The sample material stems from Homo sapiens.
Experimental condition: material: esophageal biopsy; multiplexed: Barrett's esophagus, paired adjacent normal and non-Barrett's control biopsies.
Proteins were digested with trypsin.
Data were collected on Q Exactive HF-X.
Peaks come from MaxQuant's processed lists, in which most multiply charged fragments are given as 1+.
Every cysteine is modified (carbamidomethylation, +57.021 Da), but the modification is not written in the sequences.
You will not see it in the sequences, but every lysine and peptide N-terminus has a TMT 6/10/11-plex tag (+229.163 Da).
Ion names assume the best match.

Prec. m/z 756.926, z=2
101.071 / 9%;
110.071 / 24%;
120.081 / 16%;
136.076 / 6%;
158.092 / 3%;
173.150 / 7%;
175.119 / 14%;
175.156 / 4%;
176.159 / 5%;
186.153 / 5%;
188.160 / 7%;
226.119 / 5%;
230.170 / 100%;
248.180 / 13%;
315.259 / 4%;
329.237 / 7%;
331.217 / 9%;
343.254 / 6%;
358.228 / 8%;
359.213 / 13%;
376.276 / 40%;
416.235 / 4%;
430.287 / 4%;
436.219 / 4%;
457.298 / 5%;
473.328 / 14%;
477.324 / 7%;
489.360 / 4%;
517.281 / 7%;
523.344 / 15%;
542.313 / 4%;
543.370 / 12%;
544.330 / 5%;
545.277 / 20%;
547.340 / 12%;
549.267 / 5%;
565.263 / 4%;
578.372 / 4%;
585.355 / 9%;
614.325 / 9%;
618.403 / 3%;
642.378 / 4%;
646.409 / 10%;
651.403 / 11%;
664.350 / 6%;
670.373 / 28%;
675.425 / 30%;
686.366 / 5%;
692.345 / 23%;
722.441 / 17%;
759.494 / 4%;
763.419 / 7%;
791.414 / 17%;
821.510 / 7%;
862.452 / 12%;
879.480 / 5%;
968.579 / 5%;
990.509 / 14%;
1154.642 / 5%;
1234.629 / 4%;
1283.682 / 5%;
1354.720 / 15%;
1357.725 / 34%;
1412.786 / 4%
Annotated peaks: 376.28 y1 +K, 523.34 y2 +F, 651.40 y3 +Q, 722.44 y4 +A, 821.51 y5 +V, 968.58 y6 +F, 1154.64 y8 +GE, 359.21 b1 +E, 416.24 b2 +G, 545.28 b3 +E, 692.35 b4 +F, 791.41 b5 +V, 862.45 b6 +A, 990.51 b7 +Q, 331.22 a1, 517.28 a3, 664.35 a4, 763.42 a5, 101.07 Imm-Q, 120.08 Imm-F, 230.17 tag ion
Call: EGEFVAQFK (confidence 0.99)
PTMs: only the fixed ones
Molecular formula: C65[13C]8H111N13[15N]2O19
Intensity explained: 49%
Taxon: Homo sapiens
Observed mass: 1511.837 Da
Residues whose order the peaks leave open: none